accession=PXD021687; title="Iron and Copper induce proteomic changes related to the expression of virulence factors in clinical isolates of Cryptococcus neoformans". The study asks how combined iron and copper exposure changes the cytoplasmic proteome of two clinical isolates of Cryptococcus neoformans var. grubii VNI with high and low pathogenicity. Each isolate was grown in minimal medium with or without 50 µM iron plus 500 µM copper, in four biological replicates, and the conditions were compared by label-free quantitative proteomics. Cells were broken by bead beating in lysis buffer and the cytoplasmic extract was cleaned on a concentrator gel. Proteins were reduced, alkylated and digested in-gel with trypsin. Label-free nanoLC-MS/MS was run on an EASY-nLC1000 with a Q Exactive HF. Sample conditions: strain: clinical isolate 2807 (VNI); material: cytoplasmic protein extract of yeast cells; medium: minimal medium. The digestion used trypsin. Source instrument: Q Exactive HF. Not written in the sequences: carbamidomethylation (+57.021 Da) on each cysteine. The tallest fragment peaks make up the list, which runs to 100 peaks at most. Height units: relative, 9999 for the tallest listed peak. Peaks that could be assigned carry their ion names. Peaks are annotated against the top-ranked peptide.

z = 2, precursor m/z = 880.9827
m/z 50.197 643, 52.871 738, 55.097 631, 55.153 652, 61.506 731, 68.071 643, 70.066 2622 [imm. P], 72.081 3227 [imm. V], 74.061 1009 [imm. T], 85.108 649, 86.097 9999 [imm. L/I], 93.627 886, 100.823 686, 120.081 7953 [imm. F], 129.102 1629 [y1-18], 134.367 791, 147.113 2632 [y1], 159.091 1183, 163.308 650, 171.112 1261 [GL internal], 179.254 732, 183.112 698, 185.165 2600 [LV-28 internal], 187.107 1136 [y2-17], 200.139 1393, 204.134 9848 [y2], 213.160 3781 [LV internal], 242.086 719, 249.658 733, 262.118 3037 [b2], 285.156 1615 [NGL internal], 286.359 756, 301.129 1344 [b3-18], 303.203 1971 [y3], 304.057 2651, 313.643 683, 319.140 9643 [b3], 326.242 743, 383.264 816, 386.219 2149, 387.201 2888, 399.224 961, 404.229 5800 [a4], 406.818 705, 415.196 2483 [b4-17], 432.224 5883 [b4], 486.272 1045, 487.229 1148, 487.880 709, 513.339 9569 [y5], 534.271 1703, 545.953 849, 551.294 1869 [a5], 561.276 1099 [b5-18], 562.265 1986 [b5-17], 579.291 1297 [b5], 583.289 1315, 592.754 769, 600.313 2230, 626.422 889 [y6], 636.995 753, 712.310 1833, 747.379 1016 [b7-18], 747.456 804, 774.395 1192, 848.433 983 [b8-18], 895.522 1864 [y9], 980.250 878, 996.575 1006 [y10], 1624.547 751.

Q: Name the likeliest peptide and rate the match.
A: FNGLFSVTPDGLPLVGK 99%

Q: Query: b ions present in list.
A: b2, b3, b4 and b5.

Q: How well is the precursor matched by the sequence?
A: theoretical_mz=880.9827; error=0.0 ppm.